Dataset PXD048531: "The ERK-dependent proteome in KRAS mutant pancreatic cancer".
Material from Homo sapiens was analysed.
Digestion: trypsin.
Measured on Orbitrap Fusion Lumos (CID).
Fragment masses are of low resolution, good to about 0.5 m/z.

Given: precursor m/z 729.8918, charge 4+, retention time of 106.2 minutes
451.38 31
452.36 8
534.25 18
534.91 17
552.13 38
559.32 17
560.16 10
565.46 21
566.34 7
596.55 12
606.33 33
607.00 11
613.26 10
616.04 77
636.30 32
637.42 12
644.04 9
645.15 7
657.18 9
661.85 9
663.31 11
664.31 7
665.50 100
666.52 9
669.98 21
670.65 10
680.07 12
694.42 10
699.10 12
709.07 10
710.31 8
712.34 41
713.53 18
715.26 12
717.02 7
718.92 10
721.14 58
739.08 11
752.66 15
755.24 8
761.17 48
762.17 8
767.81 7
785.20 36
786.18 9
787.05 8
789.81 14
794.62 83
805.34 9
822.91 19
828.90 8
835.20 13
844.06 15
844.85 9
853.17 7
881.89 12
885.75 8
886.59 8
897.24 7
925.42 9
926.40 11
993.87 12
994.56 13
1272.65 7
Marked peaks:
y1	451.38
y2	565.46
y3	636.30
y8++	606.33
y9++	670.65
y10++	721.14
y11++	794.62
y12++	844.06
b8++	616.04
b9++	665.50
b10++	739.08
b13++	881.89
b14++	925.42
y1 13C	452.36
y2 13C	566.34
y3 13C	637.42
Best candidate: [+304.2071]-QVLDLEDLVFTQGSHFM[+15.9949]ANK[+304.2071] (prob. 0.99)
Chemical formula: C118[13C]14H208N28[15N]4O39S; Calculated mass: 2915.5348 Da; Mass error: +1.1 ppm; Backbone bonds with an ion: 10 of 19; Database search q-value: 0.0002; From protein: U5 small nuclear ribonucleoprotein 200 kDa helicase (SNRNP200, O75643); Position in protein: 407-426; Measured neutral mass: 2915.538 Da; Order taken from the database: Q1-L8, H15-M17